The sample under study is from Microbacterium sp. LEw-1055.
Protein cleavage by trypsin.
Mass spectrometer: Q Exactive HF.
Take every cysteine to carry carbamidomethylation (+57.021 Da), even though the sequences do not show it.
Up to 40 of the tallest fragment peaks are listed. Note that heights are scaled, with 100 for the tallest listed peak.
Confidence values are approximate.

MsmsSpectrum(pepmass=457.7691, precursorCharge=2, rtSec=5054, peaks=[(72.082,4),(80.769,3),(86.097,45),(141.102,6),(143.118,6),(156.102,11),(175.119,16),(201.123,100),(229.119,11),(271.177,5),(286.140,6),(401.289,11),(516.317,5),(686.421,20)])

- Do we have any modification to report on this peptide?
  No modifications to list.

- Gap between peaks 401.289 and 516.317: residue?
  Peak-to-peak difference 115.028; matches aspartate (D), residue mass 115.027.

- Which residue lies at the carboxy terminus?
  It is arginine (R).

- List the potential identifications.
  DIGIDIIR
P(correct): 0.98

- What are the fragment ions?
  86.097 immonium L/I, 175.119 y1, 201.123 a2, 229.119 b2, 271.177 y2-NH3, 286.140 b3, 401.289 y3, 516.317 y4, 686.421 y6

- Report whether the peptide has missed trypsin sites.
  No missed sites.

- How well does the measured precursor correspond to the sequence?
  From the calculated m/z, 457.7689, an error of +0.4 ppm follows.

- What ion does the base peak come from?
  m/z 201.123 is assigned as a2, that is, the first 2 residues (DI), charge 1+, minus CO.

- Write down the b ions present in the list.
  b2 and b3.